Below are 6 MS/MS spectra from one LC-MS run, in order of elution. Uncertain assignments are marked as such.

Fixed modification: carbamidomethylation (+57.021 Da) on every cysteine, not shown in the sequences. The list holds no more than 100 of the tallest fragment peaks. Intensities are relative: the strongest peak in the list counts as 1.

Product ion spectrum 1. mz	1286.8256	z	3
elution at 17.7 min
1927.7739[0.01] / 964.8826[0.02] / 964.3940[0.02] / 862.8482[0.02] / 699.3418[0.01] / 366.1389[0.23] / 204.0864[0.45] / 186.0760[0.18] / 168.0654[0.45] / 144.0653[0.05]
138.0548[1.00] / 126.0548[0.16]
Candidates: unassigned

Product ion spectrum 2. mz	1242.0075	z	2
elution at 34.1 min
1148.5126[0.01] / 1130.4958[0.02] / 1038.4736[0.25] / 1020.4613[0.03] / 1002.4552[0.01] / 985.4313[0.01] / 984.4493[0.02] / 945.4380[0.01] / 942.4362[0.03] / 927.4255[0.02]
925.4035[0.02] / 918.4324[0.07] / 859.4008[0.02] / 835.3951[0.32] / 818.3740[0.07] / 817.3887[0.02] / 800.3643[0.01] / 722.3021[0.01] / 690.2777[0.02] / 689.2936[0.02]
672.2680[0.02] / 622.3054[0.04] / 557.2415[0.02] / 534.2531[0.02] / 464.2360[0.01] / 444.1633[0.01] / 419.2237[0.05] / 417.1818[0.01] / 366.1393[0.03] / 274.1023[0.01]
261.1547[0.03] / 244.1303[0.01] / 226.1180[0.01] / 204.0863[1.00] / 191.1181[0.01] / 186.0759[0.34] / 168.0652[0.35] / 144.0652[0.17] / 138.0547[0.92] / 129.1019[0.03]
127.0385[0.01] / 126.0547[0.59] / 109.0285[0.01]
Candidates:
- IGMDGTNK plus an N-glycan near 1648 Da; its composition is open | fairly high
Fragment annotation:
129.1019  y1-H2O
138.0547  ox HexNAc fragment
144.0652  ox HexNAc fragment
168.0652  ox HexNAc-2H2O
186.0759  ox HexNAc-H2O
204.0863  ox HexNAc
244.1303  y2-NH3
261.1547  y2
274.1023  internal DGT
366.1393  ox HexHexNAc
417.1818  b4
419.2237  y4
534.2531  y5
557.2415  b6-H2O
672.2680  b7-NH3
689.2936  b7
722.3021  y7
835.3951  Y0
1038.4736  Y1

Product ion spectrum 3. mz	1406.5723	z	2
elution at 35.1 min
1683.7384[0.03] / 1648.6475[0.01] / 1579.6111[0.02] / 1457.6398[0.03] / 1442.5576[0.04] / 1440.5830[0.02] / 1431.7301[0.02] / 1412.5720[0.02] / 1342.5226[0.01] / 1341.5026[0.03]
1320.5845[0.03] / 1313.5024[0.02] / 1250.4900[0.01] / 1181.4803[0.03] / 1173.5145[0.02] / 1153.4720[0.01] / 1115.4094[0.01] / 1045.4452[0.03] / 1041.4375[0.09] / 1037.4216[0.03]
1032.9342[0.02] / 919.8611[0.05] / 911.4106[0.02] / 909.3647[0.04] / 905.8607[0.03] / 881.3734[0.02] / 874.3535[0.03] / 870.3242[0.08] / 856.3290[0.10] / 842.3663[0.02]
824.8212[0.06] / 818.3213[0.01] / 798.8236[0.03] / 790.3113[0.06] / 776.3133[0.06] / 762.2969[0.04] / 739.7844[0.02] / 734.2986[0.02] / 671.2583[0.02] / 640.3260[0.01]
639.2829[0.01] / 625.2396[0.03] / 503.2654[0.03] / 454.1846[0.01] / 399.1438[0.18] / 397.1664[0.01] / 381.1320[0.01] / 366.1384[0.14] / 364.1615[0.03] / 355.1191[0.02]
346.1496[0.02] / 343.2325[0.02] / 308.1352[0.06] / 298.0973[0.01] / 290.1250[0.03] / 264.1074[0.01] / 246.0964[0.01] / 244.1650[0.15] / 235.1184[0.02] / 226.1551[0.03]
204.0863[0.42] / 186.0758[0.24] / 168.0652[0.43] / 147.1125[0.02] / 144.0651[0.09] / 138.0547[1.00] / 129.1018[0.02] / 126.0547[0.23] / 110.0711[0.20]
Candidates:
- TCHPEHFQCTSGHCVPK plus O-linked sugar of composition HexNAc2Hex2 (+730.264 Da), site not determined | fairly high
Fragment annotation:
110.0711  H immonium
129.1018  y1-H2O
138.0547  ox HexNAc fragment
144.0651  ox HexNAc fragment
147.1125  y1
168.0652  ox HexNAc-2H2O
186.0758  ox HexNAc-H2O
204.0863  ox HexNAc
226.1551  y2-H2O
235.1184  internal HP
244.1650  y2
298.0973  internal CH
343.2325  y3
346.1496  internal HPE-H2O
355.1191  internal GHC
364.1615  internal HPE
366.1384  ox HexHexNAc
381.1320  b3-H2O
397.1664  internal HCV
399.1438  b3
454.1846  internal GHCV
503.2654  y4
625.2396  b5
639.2829  internal PEHFQ
640.3260  y5
734.2986  a6
762.2969  b6
790.3113  b13²⁺
842.3663  y14²⁺
870.3242  b14²⁺
881.3734  a7
909.3647  b7
919.8611  b15²⁺
1037.4216  b8
1041.4375  Y0²⁺
1045.4452  y9
1173.5145  y10
1320.5845  y11
1442.5576  b12
1457.6398  y12
1579.6111  b13
1683.7384  y14

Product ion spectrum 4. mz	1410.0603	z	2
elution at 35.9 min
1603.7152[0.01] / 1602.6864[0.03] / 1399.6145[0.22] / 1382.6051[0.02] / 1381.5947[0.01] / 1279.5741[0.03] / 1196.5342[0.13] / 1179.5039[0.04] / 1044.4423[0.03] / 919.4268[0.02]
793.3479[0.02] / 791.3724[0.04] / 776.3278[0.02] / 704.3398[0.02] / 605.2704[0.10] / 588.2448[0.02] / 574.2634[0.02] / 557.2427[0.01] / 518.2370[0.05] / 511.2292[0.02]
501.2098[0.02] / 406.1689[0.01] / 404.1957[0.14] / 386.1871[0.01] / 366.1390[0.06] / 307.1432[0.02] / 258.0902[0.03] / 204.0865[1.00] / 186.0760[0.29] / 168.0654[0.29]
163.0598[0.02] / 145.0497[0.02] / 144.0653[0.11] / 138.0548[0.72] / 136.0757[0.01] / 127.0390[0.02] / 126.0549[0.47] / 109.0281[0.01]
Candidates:
- YN[Glycan:HexNAc4Hex5]QSVSNPCK | fairly high
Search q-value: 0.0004 | Taxon: Mus musculus
Fragment annotation:
136.0757  Y immonium
138.0548  ox HexNAc fragment
144.0653  ox HexNAc fragment
168.0654  ox HexNAc-2H2O
186.0760  ox HexNAc-H2O
204.0865  ox HexNAc
258.0902  internal PC
307.1432  y2
366.1390  ox HexHexNAc
386.1871  y3-H2O
404.1957  y3
406.1689  b3
501.2098  y4-NH3
518.2370  y4
574.2634  b5-H2O
588.2448  y5-NH3
605.2704  y5
704.3398  y6
776.3278  b7-NH3
791.3724  y7
793.3479  b7
919.4268  y8
1196.5342  Y0
1399.6145  Y1
1602.6864  Y2

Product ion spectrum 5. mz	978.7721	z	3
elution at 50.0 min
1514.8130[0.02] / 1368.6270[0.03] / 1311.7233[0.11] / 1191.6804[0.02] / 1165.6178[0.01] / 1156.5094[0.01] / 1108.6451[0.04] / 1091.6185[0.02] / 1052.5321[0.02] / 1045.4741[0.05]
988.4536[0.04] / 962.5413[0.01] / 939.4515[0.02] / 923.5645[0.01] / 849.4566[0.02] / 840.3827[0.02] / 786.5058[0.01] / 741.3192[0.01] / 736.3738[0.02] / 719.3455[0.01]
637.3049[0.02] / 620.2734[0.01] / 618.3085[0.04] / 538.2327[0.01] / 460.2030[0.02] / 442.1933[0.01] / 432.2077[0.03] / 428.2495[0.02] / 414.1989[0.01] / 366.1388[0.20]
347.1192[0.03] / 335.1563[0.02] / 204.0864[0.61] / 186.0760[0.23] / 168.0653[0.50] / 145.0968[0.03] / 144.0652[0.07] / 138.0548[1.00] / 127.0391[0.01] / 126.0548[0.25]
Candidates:
- AN[Glycan:HexNAc5Hex5]HSGAVVLLK | fairly high
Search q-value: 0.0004 | Taxon: Mus musculus
Fragment annotation:
138.0548  ox HexNAc fragment
144.0652  ox HexNAc fragment
168.0653  ox HexNAc-2H2O
186.0760  ox HexNAc-H2O
204.0864  ox HexNAc
366.1388  ox HexHexNAc
538.2327  b6
620.2734  b7-NH3
637.3049  b7
719.3455  b8-NH3
736.3738  b8
786.5058  y8
849.4566  b9
923.5645  y9
962.5413  b10
1108.6451  Y0
1311.7233  Y1
1514.8130  Y2

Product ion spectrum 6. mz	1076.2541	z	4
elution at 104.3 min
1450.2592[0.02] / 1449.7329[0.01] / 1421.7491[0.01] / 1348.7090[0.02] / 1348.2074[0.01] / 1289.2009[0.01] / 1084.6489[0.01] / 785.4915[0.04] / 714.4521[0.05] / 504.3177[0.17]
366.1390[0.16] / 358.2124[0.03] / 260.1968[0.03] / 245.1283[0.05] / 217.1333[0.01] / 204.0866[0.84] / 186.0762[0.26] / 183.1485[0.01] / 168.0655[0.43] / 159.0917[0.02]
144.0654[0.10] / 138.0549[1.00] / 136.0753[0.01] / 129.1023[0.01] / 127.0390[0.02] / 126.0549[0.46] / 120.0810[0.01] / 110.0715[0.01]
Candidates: no confident match

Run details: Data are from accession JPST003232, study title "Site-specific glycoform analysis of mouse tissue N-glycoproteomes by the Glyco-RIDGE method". The sample was sourced from Mus musculus. Experimental condition: material: kidney. Protein digestion was performed with trypsin. Instrument for these spectra: LTQ Orbitrap Velos.